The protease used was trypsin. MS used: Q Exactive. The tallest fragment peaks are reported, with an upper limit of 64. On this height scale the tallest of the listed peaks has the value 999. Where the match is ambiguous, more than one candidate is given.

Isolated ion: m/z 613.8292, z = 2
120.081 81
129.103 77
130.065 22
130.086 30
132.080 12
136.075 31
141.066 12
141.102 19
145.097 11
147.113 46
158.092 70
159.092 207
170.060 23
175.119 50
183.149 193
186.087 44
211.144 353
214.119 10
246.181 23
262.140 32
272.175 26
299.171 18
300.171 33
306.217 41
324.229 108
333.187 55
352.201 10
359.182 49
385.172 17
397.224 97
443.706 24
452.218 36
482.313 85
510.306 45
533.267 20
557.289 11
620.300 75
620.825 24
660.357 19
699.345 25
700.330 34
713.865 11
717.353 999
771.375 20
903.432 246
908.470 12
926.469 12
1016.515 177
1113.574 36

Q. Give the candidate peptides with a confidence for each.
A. {"LPLWPSAESAR": 0.99}

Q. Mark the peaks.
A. y1-17 (158.092), imm W (159.092), y1 (175.119), a2 (183.149), b2 (211.144), int(LW-28) (272.175), int(LW) (300.171), b3-18 (306.217), b3 (324.229), y3 (333.187), y7^2 (359.182), int(PSAE) (385.172), int(PLW) (397.224), y8-17^2 (443.706), y8^2 (452.218), a4 (482.313), b4 (510.306), y5 (533.267), y10^2 (557.289), y6 (620.300), y7-18 (699.345), y7-17 (700.330), y7 (717.353), y8 (903.432), y9 (1016.515), y10 (1113.574)

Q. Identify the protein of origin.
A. Fructokinase-2 (FRK3, A0A3Q7FAI2), residues 236 to 246; the same sequence is also encoded elsewhere (other genes: 1).

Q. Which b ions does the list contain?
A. b2, b3 and b4.

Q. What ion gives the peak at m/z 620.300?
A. Peak m/z 620.300 -> y6: the last 6 residues (SAESAR), charge 1+.